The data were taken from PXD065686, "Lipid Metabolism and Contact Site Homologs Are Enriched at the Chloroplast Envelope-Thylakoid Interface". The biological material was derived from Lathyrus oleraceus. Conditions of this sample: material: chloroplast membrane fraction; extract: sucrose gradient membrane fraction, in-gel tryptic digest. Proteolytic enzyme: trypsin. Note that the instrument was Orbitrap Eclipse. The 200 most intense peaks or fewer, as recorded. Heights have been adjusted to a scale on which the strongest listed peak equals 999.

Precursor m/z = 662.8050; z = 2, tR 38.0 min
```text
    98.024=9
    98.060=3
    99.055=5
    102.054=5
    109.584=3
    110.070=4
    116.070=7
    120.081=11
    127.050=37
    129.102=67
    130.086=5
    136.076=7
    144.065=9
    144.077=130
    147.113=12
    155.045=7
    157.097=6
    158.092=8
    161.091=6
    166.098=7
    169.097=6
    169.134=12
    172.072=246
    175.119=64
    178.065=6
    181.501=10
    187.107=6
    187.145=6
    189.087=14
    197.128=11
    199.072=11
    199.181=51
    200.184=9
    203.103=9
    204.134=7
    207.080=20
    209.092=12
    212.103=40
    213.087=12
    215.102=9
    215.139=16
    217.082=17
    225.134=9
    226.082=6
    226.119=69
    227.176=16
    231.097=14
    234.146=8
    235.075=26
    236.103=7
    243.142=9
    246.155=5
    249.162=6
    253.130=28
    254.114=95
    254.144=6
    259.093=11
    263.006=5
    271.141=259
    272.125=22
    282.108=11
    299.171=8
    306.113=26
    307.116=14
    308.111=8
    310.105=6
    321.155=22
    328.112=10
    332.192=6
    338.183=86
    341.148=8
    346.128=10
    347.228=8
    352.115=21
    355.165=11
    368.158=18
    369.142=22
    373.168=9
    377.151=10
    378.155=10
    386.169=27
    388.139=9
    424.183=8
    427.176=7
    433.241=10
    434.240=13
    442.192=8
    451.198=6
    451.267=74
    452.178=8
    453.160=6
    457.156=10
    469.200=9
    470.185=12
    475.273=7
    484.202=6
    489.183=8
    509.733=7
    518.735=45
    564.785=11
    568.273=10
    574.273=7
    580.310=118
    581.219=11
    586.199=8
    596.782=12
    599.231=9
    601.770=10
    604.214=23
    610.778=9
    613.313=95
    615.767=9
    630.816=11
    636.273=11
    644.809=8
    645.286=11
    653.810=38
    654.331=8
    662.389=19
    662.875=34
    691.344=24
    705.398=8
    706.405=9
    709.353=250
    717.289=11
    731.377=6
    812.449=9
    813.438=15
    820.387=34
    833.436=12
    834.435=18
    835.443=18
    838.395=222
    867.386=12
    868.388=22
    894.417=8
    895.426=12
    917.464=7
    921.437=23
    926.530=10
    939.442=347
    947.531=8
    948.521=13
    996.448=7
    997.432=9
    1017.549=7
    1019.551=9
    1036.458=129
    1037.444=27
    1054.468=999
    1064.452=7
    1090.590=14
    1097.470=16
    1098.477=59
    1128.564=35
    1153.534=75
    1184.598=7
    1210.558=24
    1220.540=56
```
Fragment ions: [(102.054, "imm(E)"), (129.102, "GV-CO internal"), (136.076, "imm(Y)"), (144.077, "a2"), (155.045, "b2-NH3"), (157.097, "GV internal"), (158.092, "y1-NH3"), (172.072, "b2"), (175.119, "y1"), (187.107, "VD-CO internal"), (189.087, "DT-CO internal"), (199.072, "DT-H2O internal"), (203.103, "TE-CO internal"), (213.087, "TE-H2O internal"), (215.102, "VD internal"), (217.082, "DT internal"), (231.097, "TE internal"), (243.142, "a3"), (253.130, "b3-H2O"), (254.114, "b3-NH3"), (259.093, "EE internal"), (271.141, "b3"), (272.125, "GVD internal"), (321.155, "y2-NH3"), (328.112, "DTE-H2O internal"), (338.183, "y2"), (346.128, "DTE internal"), (368.158, "b4-H2O"), (369.142, "b4-NH3"), (386.169, "b4"), (388.139, "EEE internal"), (434.240, "y3-NH3"), (451.267, "y3"), (469.200, "b5-H2O"), (470.185, "b5-NH3"), (489.183, "TEEE internal"), (518.735, "y8-H2O^2+"), (568.273, "y9-H2O^2+"), (580.310, "y4"), (596.782, "y10-H2O^2+"), (599.231, "b6-NH3"), (691.344, "y5-H2O"), (709.353, "y5"), (820.387, "y6-H2O"), (838.395, "y6"), (921.437, "y7-H2O"), (939.442, "y7"), (1036.458, "y8-H2O"), (1037.444, "y8-NH3"), (1054.468, "y8"), (1153.534, "y9"), (1210.558, "y10")]
Shortlist:
- NGVDTEEEIYR 99%
Mods: none | Molecular formula: C55H85N15O23 | Monoisotopic mass: 1323.5943 Da | Bond coverage: 10 of 10